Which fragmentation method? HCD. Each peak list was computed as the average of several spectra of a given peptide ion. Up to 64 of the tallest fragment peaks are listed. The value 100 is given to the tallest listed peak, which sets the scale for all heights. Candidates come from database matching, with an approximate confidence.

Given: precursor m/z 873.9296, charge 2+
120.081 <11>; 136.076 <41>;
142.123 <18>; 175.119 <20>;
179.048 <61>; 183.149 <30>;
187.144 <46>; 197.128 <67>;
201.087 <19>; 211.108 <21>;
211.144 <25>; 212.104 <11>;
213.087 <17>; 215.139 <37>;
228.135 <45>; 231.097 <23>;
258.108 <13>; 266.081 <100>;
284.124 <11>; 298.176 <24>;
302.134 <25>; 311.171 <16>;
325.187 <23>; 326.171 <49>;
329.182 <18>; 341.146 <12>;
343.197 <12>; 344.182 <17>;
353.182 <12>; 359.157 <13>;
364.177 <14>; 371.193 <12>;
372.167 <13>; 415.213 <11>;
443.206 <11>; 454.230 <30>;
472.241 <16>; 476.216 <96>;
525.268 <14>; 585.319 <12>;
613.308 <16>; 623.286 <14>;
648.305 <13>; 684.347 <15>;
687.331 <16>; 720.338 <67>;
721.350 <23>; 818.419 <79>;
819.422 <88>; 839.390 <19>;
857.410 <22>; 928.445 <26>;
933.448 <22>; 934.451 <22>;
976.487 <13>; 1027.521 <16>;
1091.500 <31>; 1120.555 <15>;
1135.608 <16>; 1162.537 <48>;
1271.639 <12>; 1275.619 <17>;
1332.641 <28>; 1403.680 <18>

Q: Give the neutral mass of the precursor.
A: 1745.845 Da = 2 × (m/z − 1.00728).

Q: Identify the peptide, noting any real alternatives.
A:
1) ITEAGLAYAHPFPLSC(cam): very strong, 99%

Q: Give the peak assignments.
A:
120.081  imm(F)
136.076  imm(Y)
179.048  y(1)
183.149  internal-PL-CO
187.144  a(2)
197.128  b(2)-H2O
201.087  internal-EA
211.144  internal-PL
213.087  internal-TE-H2O
215.139  b(2)
231.097  internal-TE
258.108  internal-EAG
266.081  y(2)
284.124  internal-TEA-H2O
298.176  internal-PLS
302.134  internal-TEA
326.171  b(3)-H2O
344.182  b(3)
359.157  internal-TEAG
371.193  internal-EAGL
372.167  internal-YAH
443.206  internal-AYAH
454.230  b(5)-H2O
472.241  b(5)
476.216  y(4)
585.319  b(6)
623.286  y(5)
720.338  y(6)
721.350  y(6) 13C
819.422  b(8)
839.390  y(7)-H2O
1027.521  b(10)
1091.500  y(9)
1162.537  y(10)
1271.639  b(12)
1275.619  y(11)
1332.641  y(12)
1403.680  y(13)

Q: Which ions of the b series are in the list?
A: b2, b3, b5, b6, b8, b10 and b12.

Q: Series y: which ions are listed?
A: y1, y2, y4, y5, y6, y9, y10, y11, y12 and y13.

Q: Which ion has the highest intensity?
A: The identity of the m/z 266.081 peak is y(2): the last 2 residues (SC), charge 1+.